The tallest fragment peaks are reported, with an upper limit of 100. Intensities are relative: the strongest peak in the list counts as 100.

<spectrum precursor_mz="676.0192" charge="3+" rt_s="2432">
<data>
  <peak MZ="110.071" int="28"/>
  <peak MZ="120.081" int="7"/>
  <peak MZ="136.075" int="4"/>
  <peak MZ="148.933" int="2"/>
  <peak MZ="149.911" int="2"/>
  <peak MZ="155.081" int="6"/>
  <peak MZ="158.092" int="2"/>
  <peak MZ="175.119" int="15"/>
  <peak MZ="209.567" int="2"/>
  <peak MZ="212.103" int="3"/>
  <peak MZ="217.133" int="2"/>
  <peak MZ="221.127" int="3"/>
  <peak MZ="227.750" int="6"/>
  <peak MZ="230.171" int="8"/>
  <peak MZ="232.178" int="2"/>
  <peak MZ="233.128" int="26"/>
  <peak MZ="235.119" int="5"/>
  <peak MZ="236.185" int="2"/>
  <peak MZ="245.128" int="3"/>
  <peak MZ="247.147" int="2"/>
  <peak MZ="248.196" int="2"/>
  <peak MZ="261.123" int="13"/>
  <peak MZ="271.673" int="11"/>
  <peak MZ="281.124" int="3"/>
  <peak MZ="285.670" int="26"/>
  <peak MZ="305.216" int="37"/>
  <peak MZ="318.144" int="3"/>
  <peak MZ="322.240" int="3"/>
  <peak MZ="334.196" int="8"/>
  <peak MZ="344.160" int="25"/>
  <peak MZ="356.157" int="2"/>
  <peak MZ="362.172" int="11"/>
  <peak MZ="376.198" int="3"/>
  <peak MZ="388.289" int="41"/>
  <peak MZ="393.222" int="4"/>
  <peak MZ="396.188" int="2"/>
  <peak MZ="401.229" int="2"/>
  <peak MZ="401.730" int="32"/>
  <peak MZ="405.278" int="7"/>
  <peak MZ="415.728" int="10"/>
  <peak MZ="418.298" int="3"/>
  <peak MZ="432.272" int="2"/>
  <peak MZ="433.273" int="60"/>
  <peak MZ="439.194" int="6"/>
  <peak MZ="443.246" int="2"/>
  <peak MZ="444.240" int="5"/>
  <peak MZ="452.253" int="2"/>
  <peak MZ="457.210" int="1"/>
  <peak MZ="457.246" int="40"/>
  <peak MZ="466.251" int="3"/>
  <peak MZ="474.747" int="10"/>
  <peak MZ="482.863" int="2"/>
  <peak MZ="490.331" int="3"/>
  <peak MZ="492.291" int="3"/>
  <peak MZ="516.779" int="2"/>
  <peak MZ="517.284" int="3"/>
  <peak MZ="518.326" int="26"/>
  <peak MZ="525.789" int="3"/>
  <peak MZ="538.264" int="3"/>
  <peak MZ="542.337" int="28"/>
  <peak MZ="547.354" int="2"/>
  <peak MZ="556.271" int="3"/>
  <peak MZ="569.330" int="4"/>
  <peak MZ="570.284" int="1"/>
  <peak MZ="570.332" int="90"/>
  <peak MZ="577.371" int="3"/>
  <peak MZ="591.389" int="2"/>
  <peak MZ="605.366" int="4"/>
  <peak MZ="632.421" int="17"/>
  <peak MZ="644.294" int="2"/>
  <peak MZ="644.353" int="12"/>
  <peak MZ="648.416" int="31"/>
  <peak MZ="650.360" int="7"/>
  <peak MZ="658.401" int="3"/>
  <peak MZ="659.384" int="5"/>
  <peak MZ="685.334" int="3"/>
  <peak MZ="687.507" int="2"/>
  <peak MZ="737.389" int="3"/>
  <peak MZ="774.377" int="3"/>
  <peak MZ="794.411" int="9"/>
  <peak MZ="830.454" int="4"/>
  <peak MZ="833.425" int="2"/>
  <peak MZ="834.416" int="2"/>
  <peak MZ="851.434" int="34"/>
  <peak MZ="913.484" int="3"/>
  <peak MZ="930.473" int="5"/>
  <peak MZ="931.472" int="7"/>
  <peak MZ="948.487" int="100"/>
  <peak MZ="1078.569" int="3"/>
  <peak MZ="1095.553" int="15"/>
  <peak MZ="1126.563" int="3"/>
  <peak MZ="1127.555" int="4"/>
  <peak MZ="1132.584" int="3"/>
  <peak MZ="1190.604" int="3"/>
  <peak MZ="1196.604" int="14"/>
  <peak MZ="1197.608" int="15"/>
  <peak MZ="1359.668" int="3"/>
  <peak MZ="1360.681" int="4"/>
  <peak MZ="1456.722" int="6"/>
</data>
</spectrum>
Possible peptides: {"(+304.21)-QHPYTFPGGSGTVFAR": "secure"}
Modifications: a TMTpro tag on the N-terminus; Explained intensity: 70%; Organism: Homo sapiens
Fragment annotation: y10 = 948.487; b2 = 570.332; b1 = 433.273; b5-H2O^2 = 457.246; intact tag = 305.216; y9 = 851.434; a2 = 542.337; imm H = 110.071; int. PY-CO = 233.128; b2^2 = 285.670; int. PYT-H2O = 344.160; y11 = 1095.553; y12 isotope = 1197.608; y1 = 175.119; y12 = 1196.604; int. PY = 261.123; int. PYT = 362.172; y10^2 = 474.747; b4^2 = 415.728; y8 = 794.411; b3^2 = 334.196; y6 = 650.360; y10-NH3 = 931.472; imm F = 120.081; a1 = 405.278; y14 = 1456.722; int. PG = 155.081; y10-H2O = 930.473; int. HP = 235.119; y3 = 393.222; b4 = 830.454; y13 isotope = 1360.681; imm Y = 136.075; b5^2 = 466.251; y13 = 1359.668; y7 = 737.389; int. PGG = 212.103; y3-NH3 = 376.198; y4 = 492.291; b5-H2O = 913.484; int. FP = 245.128; b6 = 1078.569; int. PGGSG = 356.157; y9-H2O = 833.425; int. FP-CO = 217.133; y9-NH3 = 834.416; y1-NH3 = 158.092

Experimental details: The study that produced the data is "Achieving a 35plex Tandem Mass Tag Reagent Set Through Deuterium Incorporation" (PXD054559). Origin (species): Homo sapiens. Recorded for this sample: material: cells. Peptides were generated by digestion with trypsin. Note that fragmentation was by HCD.